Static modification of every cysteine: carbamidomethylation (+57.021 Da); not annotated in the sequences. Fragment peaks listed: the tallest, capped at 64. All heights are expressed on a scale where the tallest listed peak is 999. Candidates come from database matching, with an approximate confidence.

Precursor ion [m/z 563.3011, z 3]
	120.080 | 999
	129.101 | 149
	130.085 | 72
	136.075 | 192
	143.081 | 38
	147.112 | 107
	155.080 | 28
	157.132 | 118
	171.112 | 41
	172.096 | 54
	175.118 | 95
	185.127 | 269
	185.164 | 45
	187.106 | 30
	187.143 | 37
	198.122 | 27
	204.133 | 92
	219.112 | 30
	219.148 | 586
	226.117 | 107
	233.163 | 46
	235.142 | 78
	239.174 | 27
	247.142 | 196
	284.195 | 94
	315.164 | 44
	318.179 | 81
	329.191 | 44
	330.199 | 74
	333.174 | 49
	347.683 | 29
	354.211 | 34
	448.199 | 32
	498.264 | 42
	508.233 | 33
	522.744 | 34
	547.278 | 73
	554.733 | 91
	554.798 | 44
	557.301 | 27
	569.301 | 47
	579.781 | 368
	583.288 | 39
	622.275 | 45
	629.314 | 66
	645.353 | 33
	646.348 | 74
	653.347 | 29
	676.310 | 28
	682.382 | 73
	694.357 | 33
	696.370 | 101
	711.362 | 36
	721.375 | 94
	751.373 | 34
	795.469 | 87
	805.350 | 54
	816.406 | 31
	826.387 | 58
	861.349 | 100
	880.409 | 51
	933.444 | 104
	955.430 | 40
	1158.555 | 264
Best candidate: FVALVPQKEEVDEGK
P(correct): 99%
Alternative assignments: -
Modified residues: none; Chemical formula: C76H122N18O25; Theoretical neutral mass: 1686.8829 Da; Error: -0.8 ppm; Matched intensity: 68%; Bond coverage: 11 of 14; Source protein: DNA helicase (XRCC6, A0A671TZ73); Residues: 432-446; Observed mass: 1686.881 Da
What each peak is:
imm F 120.080
y(1)-H2O 129.101
y(1)-NH3 130.085
y(1) 147.112
internal AL-CO 157.132
internal VA 171.112
internal AL 185.127
y(2)-NH3 187.106
internal PQ-CO 198.122
y(2) 204.133
a(2) 219.148
internal PQ 226.117
b(2) 247.142
internal VAL 284.195
y(3)-H2O 315.164
b(3) 318.179
y(3) 333.174
internal PQK 354.211
y(4) 448.199
y(9)-NH3²⁺ 522.744
y(10)²⁺ 579.781
y(11)²⁺ 629.314
y(6) 676.310
internal PQKEEV 711.362
y(13)²⁺ 721.375
y(7) 805.350
y(8) 933.444
y(10) 1158.555

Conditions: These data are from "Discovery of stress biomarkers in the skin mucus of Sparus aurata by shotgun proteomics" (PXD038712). Species of origin: Sparus aurata. Recorded for this sample: material: skin mucus; treatment: hypoxia. Proteolysis: trypsin. The instrument was Q Exactive.